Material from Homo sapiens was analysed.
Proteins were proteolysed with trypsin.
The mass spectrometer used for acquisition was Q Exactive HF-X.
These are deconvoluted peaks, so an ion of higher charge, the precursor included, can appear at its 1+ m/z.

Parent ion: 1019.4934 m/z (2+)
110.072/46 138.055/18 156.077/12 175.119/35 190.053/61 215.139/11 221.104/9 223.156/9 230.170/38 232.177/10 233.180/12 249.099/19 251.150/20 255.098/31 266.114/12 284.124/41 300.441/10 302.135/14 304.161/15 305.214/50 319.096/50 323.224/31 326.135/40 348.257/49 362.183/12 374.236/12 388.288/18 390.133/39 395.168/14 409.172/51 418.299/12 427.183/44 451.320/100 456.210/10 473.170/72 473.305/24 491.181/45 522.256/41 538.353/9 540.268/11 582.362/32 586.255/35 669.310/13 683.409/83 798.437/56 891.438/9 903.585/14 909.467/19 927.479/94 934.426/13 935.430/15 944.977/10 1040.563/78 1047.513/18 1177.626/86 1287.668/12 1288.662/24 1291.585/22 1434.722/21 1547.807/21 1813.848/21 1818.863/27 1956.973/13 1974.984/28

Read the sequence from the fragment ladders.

The precursor appears at m/z 1019.4934 with charge 2+; its neutral mass is 2036.972 Da.

y series (read from the C-terminus; start 19.018, water plus a proton):
y1 451.320: +432.302 = K(+304.21)
y2 582.362: +131.042 = M
y3 683.409: +101.047 = T
y4 798.437: +115.028 = D
y5 927.479: +129.042 = E
y6 1040.563: +113.084 = L/I
y7 1177.626: +137.063 = H
y9 1434.722: +257.096 = possibly E + Q (order not shown)
y10 1547.807: +113.085 = L/I
Gap from the last y ion to MH+: 490.17 = an unassigned stretch

b series from the N-terminal end, starting value H+ (1.007):
b1 190.053: +189.046 = M(+15.99) with the terminal +42.01
b2 319.096: +129.043 = E
b3 390.133: +71.037 = A
b4 491.181: +101.048 = T

Sequence with mass gaps: (+42.01)-M(+15.99)EATL<257.096>HLEDTMK(+304.21). L is written for L/I.

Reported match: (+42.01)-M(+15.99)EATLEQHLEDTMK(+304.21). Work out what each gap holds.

The gap of 257.096 is EQ, calculated 257.101.
Total: 2036.972 Da calculated, 2036.972 Da from the precursor.

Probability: 0.99
Annotated peaks:
  110.072 Imm-H
  190.053 b1
  215.139 internal TL
  223.156 internal HL-CO
  251.150 internal HL
  255.098 b2-CH4SO
  284.124 internal EAT-H2O
  302.135 internal EAT
  305.214 tag ion
  319.096 b2
  326.135 b3-CH4SO
  390.133 b3
  395.168 internal EQH
  427.183 b4-CH4SO
  451.320 y1
  473.170 b4-H2O
  491.181 b4
  540.268 b5-CH4SO
  582.362 y2
  586.255 b5-H2O
  669.310 b6-CH4SO
  683.409 y3
  798.437 y4
  909.467 y5-H2O
  927.479 y5
  934.426 b8-CH4SO
  935.430 b8-CH4SO M+1
  1040.563 y6
  1047.513 b9-CH4SO
  1177.626 y7
  1287.668 y8-H2O
  1288.662 y8-NH3
  1291.585 b11-CH4SO
  1434.722 y9
  1547.807 y10